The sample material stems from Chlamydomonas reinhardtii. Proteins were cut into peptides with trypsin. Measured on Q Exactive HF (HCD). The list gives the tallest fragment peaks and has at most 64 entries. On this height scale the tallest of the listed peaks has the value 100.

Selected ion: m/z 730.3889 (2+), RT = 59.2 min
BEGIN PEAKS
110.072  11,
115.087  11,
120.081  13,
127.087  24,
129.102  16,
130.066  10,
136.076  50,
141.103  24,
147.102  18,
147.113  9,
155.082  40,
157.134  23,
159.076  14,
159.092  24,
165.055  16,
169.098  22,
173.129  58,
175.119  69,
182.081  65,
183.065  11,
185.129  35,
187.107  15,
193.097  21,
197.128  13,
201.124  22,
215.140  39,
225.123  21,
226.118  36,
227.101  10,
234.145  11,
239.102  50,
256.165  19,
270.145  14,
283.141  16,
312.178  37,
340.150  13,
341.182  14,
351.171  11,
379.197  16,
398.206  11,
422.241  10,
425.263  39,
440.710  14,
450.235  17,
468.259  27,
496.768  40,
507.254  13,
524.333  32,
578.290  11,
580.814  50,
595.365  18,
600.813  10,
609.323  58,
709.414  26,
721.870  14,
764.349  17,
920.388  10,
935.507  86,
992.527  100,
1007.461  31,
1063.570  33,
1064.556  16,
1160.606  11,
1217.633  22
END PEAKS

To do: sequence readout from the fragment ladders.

The neutral mass is 1458.763 Da for the 2+ precursor at m/z 730.3889.

Starting from water plus a proton (19.018), the y series reads from the C-terminus:
y1 175.119: +156.101 = R
y2 312.178: +137.059 = H
y3 425.263: +113.085 = L/I
y4 524.333: +99.070 = V
y5 595.365: +71.032 = A
y6 709.414: +114.049 = N
y8 935.507: +226.093 = a gap that fits E + P (order open)
y9 992.527: +57.020 = G
y10 1063.570: +71.043 = A
y11 1160.606: +97.036 = P
y12 1217.633: +57.027 = G
From the last y ion up to MH+: 242.14 = a gap that fits E + L/I, or K + N (order open)

These steps get as far as [242.14 Da]GPAG[226.093 Da]NAVLHR, leaving the gaps open. L = Leu or Ile.

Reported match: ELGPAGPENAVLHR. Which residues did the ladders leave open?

242.14 Da is EL, whose residues add up to 242.127.
226.093 Da is PE, whose residues add up to 226.095.
The peptide's calculated mass is 1458.758 Da.

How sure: 99%
Matched peaks: 110.072 [immonium H], 127.087 [internal GP-CO], 141.103 [internal PA-CO], 155.082 [internal GP], 169.098 [internal PA], 175.119 [y1], 215.140 [a2], 225.123 [b2-H2O], 226.118 [internal GPA], 227.101 [internal PE], 283.141 [internal GPAG], 312.178 [y2], 379.197 [b4-H2O], 425.263 [y3], 450.235 [b5-H2O], 468.259 [y8²⁺], 496.768 [y9²⁺], 507.254 [b6-H2O], 524.333 [y4], 580.814 [y11²⁺], 595.365 [y5], 600.813 [y12-NH3²⁺], 609.323 [y12²⁺], 709.414 [y6], 721.870 [p-NH3²⁺], 935.507 [y8], 992.527 [y9], 1063.570 [y10], 1160.606 [y11], 1217.633 [y12]